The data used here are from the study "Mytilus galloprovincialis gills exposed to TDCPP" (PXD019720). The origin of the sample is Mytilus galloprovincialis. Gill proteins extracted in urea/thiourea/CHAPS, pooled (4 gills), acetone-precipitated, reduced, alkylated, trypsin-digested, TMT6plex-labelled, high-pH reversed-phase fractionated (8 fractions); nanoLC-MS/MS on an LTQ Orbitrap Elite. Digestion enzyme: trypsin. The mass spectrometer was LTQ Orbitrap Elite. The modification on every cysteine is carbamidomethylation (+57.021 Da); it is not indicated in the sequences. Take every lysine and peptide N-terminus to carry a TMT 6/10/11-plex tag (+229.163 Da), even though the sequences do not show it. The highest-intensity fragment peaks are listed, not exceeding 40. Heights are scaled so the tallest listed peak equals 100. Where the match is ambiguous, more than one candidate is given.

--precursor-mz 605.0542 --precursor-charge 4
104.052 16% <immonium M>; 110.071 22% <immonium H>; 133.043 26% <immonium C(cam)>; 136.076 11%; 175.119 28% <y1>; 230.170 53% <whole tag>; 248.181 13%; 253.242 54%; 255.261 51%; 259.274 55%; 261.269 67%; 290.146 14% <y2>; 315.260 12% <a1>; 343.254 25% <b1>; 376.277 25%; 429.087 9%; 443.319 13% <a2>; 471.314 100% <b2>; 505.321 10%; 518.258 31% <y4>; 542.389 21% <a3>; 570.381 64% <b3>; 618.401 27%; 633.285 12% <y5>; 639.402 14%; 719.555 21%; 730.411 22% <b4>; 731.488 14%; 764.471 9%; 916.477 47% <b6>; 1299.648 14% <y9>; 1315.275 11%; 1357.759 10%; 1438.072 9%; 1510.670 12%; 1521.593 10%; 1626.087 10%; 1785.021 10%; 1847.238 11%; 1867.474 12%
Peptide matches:
1. LQVCADMAGDKHDVEDR [0.99]
Calculated monoisotopic mass: 2416.1881 Da; Error: -0.2 ppm; Intensity explained: 52%; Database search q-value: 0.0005; Source protein: Nesprin-1 (MGAL_10B088968, A0A8B6F2T3); Location: 724-740; Organism: Mytilus galloprovincialis; Residues the ladder does not order: A5-D6, M7-A8, G9-H12, V14-E15